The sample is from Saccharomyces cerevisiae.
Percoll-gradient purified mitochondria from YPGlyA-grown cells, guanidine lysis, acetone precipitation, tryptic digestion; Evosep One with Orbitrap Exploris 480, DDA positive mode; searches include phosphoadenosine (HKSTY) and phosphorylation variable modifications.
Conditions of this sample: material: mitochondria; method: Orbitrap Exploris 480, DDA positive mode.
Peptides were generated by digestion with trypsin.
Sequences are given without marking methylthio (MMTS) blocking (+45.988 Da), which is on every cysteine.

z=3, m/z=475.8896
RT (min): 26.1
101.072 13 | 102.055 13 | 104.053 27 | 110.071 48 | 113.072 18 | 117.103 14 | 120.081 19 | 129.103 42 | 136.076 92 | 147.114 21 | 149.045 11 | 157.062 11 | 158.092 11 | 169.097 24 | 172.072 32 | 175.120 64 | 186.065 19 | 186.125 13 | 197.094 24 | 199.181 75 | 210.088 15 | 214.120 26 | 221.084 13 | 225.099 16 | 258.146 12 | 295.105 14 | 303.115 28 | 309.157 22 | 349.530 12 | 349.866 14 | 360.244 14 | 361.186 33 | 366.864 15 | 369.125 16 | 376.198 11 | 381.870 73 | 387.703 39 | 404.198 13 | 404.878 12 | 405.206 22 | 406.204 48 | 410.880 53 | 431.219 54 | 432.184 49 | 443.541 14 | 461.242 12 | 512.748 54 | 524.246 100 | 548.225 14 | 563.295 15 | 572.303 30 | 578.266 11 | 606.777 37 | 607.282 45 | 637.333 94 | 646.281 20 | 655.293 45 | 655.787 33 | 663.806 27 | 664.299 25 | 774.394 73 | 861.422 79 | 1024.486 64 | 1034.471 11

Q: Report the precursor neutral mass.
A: 1424.647 Da, i.e. (m/z − 1.00728) × 3.

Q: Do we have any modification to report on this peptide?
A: No, none.

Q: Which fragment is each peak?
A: 102.055 = Imm-E, 104.053 = Imm-M, 110.071 = Imm-H, 136.076 = Imm-Y, 158.092 = y1-NH3, 172.072 = int(NG), 175.120 = y1, 186.125 = a2, 197.094 = b2-NH3, 214.120 = b2, 225.099 = int(SH), 303.115 = int(NGM), 361.186 = y3, 387.703 = y6^2+, 431.219 = y7^2+, 512.748 = y8^2+, 524.246 = y4, 548.225 = b5-NH3, 578.266 = y9^2+, 606.777 = y10^2+, 607.282 = y10^2+ 13C, 637.333 = y5, 655.293 = y11-NH3^2+, 663.806 = y11^2+, 774.394 = y6, 861.422 = y7, 1024.486 = y8

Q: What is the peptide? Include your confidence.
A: VNGMYSHIYGER
Chance of being right: 0.99

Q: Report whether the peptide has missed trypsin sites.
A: No site was missed.

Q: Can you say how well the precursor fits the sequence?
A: The computed m/z is 475.8908; the error is therefore -2.6 ppm.